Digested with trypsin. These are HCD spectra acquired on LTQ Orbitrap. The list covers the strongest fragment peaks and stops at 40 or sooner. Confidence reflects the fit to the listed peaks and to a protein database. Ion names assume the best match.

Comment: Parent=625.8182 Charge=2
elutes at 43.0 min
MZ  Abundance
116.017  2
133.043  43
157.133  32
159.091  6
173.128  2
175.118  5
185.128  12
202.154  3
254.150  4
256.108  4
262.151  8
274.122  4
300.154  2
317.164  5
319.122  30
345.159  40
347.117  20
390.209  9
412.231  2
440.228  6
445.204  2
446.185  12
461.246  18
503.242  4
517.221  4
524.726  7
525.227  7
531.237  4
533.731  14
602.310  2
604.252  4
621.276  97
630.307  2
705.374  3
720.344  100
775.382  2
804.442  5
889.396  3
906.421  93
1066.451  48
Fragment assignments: 705.37 y7, 804.44 y8, 300.15 b3
Plausible peptides:
1) DALM(ox)VDTLAGTK	high
Elemental formula: C52H91N13O20S; Theoretical neutral mass: 1249.6224 Da; Precursor mass error: -0.4 ppm; Bond coverage: 3 of 11; Measured neutral mass: 1249.622 Da; Order taken from the database: D1-L3, D6-K12
Probable second peptide in the scan: ALC(cam)WVC(cam)AQSR (2+, m/z 625.79): 175.12 y1, 185.13 b2, 262.15 y2, 345.16 b3, 390.21 y3, 461.25 y4, 531.24 b4, 621.28 y5, 630.31 b5, 720.34 y6, 906.42 y7, 1066.45 y8